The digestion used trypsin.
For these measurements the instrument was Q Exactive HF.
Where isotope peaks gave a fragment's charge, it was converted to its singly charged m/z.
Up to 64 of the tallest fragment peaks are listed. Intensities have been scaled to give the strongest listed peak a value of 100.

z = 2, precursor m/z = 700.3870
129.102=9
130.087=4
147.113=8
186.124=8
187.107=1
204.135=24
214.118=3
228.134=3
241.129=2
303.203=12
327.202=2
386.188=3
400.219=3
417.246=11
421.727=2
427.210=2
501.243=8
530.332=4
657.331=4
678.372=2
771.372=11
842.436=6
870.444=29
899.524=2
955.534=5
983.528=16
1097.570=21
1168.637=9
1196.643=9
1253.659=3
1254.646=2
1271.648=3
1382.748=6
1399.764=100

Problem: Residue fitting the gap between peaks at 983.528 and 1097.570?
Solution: The difference is 114.042, which corresponds to asparagine (N), residue mass 114.043.

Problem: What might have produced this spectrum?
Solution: TRQDGVNVINVGK
Confidence: almost certain, 99%
Other possibilities: nothing close

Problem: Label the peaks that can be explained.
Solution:
1399.764 → parent
870.444 → b8
204.135 → y2
1097.570 → b10
983.528 → b9
303.203 → y3
771.372 → b7
417.246 → y4
1196.643 → b11
1168.637 → a11
129.102 → y1-H2O
147.113 → y1
186.124 → y2-H2O
501.243 → b4
955.534 → a9
657.331 → b6
530.332 → y5
130.087 → y1-NH3
386.188 → b7²⁺
400.219 → y4-NH3
228.134 → internal-IN
1253.659 → b12
214.118 → internal-VN
427.210 → b8-NH3²⁺
241.129 → b2-NH3
899.524 → y9
327.202 → internal-NVI
187.107 → y2-NH3

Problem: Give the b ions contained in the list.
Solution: b4, b6, b7, b8, b9, b10, b11 and b12.